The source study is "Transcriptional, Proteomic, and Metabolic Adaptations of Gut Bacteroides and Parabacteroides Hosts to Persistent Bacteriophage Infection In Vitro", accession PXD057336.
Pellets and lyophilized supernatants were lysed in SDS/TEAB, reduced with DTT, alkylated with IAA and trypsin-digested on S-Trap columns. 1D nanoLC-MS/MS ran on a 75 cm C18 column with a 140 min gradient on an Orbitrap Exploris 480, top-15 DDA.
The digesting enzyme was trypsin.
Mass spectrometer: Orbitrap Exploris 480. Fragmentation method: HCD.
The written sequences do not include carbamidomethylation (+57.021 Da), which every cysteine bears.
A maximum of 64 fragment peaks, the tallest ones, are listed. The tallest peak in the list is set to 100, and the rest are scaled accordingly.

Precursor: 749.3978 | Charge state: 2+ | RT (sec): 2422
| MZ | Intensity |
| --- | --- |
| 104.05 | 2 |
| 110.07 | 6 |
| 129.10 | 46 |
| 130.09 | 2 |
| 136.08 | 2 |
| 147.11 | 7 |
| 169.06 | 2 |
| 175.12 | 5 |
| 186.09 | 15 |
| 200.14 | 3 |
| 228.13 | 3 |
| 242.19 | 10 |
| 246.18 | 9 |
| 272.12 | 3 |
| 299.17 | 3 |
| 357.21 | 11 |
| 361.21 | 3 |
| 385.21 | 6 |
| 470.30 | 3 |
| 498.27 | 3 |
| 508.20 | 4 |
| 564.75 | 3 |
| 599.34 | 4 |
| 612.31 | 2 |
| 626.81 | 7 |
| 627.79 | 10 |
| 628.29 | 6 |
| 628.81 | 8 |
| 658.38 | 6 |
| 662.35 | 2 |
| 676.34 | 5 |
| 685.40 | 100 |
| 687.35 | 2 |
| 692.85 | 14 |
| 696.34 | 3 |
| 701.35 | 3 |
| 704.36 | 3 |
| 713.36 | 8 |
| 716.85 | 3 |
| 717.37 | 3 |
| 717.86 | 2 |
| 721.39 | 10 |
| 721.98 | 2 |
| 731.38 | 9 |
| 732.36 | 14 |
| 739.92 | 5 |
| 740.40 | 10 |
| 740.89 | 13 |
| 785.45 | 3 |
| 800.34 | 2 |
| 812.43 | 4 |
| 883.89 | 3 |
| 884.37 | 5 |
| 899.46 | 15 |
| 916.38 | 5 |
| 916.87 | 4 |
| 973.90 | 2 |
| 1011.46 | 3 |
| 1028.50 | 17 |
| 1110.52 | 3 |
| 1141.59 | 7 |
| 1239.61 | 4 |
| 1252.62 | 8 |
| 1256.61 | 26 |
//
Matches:
1) IKDIESVTNHDVK - 0.99
Mods: none | Formula: C64H108N18O23 | Calculated monoisotopic mass: 1496.7835 Da | Neutral mass: 1496.781 Da
Assigned peaks: {"129.10": "y1-H2O", "1256.61": "y11", "1028.50": "y9", "899.46": "y8", "692.85": "y12++", "740.89": "parent-NH3++", "357.21": "b3", "740.40": "parent-H2O++", "242.19": "b2", "246.18": "y2", "713.36": "y6", "628.81": "y11++", "1252.62": "b11", "1141.59": "y10", "626.81": "b11++", "147.11": "y1", "110.07": "imm. H", "676.34": "b12++", "599.34": "b5", "812.43": "y7", "361.21": "y3", "498.27": "y4", "696.34": "y6-NH3", "785.45": "b7", "470.30": "b4", "130.09": "y1-NH3", "612.31": "y5"}